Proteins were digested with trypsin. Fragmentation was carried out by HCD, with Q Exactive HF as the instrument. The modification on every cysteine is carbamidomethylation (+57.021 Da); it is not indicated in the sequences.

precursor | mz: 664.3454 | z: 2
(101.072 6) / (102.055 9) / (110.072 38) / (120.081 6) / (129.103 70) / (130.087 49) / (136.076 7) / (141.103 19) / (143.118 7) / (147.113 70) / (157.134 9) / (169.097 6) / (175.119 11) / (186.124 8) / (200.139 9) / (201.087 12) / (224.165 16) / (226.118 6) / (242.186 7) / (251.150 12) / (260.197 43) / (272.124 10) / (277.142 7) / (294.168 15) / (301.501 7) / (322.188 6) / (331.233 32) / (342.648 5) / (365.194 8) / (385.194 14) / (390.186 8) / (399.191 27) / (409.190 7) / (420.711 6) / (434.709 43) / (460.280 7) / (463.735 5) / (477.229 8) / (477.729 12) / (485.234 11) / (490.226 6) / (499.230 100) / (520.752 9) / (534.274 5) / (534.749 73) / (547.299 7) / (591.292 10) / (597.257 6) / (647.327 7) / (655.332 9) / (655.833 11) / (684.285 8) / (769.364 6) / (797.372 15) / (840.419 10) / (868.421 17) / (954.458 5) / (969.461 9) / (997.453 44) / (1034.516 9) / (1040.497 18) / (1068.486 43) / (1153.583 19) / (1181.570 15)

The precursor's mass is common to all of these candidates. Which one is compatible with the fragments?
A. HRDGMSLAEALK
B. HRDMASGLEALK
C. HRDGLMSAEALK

Answer: A, HRDGMSLAEALK. Ion matches (b and y): 20 for A, 15 for B and 17 for C.

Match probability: 0.99
Peak labels: Imm-E 102.055 | Imm-H 110.072 | y1-H2O+ 129.103 | y1-NH3+ 130.087 | y1+ 147.113 | internal AE 201.087 | y2-H2O+ 242.186 | y2+ 260.197 | internal AEA 272.124 | b2-NH3+ 277.142 | b2+ 294.168 | y3+ 331.233 | b6++ 342.648 | b7-H2O++ 390.186 | b7++ 399.191 | b3+ 409.190 | b8++ 434.709 | y4+ 460.280 | b9-H2O++ 490.226 | b9++ 499.230 | b10++ 534.749 | b11++ 591.292 | b5+ 597.257 | prec-H2O++ 655.332 | prec-NH3++ 655.833 | b6+ 684.285 | b7+ 797.372 | a8+ 840.419 | b8+ 868.421 | a9+ 969.461 | b9+ 997.453 | y10+ 1034.516 | a10+ 1040.497 | b10+ 1068.486 | a11+ 1153.583 | b11+ 1181.570